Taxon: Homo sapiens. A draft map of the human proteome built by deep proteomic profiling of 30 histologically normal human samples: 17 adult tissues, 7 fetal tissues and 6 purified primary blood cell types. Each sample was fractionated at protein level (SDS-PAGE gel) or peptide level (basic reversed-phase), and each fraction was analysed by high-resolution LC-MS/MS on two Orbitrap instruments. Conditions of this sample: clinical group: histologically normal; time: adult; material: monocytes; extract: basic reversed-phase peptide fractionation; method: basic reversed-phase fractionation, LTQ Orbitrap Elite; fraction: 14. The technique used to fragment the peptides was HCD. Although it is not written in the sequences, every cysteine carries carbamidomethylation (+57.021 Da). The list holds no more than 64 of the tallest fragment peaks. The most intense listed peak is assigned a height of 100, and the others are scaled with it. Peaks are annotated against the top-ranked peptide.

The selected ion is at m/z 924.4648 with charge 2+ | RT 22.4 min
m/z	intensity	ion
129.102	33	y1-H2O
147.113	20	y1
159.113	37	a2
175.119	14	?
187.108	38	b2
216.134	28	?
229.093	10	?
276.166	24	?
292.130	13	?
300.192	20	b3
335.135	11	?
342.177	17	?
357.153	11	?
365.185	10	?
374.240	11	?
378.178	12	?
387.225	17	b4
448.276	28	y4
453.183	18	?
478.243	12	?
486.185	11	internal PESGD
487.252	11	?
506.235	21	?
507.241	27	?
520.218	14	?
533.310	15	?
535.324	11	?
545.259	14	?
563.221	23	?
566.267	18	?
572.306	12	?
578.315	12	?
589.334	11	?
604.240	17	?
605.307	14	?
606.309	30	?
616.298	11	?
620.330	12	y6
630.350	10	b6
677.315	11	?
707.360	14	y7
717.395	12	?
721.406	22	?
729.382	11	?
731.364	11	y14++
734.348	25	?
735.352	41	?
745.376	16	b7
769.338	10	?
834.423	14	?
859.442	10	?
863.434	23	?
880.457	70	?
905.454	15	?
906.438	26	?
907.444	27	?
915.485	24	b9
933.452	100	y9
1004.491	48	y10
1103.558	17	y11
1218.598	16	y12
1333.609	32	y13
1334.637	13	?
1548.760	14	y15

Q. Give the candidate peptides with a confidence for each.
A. SVLSKDDVAPESGDTTVK (0.99)

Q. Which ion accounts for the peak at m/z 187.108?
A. For m/z 187.108, the assignment is b2: the first 2 residues (SV), charge 1+.